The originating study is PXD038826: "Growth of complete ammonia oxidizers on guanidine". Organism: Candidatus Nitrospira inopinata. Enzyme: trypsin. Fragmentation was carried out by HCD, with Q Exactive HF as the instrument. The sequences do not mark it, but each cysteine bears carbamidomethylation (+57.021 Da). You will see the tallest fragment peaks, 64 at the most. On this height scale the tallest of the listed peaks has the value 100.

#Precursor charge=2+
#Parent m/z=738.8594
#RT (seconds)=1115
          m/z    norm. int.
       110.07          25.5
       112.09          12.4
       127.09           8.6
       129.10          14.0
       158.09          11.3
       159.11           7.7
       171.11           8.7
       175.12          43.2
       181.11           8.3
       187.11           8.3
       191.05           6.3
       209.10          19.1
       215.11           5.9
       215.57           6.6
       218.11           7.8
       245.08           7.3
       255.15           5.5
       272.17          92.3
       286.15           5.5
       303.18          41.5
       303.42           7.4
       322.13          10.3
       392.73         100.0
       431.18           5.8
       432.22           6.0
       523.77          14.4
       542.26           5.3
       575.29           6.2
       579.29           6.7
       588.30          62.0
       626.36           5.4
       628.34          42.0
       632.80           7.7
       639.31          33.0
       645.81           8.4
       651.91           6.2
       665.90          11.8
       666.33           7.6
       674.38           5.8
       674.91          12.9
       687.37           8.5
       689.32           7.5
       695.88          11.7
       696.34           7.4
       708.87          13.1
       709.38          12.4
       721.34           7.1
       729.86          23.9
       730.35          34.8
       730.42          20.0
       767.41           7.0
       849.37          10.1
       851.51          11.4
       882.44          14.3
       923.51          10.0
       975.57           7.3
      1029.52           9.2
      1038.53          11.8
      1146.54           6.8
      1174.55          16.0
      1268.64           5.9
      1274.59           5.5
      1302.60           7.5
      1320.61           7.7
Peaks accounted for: 175.12 = y1, 303.18 = y3, 432.22 = y4, 628.34 = y6, 392.73 = y7^2, 523.77 = y9^2, 588.30 = y10^2, 645.81 = y11^2, 689.32 = y12^2, 187.11 = b2, 431.18 = b4, 849.37 = b7, 1174.55 = b10, 1302.60 = b12, 158.09 = y1-17, 215.11 = y2-17, 286.15 = y3-17, 767.41 = y7-17, 882.44 = y8-17, 1029.52 = y9-17, 579.29 = y10-18^2, 159.11 = a2, 1146.54 = a10, 729.86 = precursor-18^2, 245.08 = DE internal, 112.09 = immonium R-17, 730.35 = precursor-18^2 M+1
ID: VSDEFDRPVEAGR
Est. probability: 0.99
Formula: C62H97N19O23
Precursor mass error: +2.6 ppm
Matched intensity: 53%
Bond coverage: 9 of 12
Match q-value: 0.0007
Taxon: Candidatus Nitrospira
Observed mass: 1475.704 Da
Residues the ladder does not order: F5-D6, P8-V9, A11-G12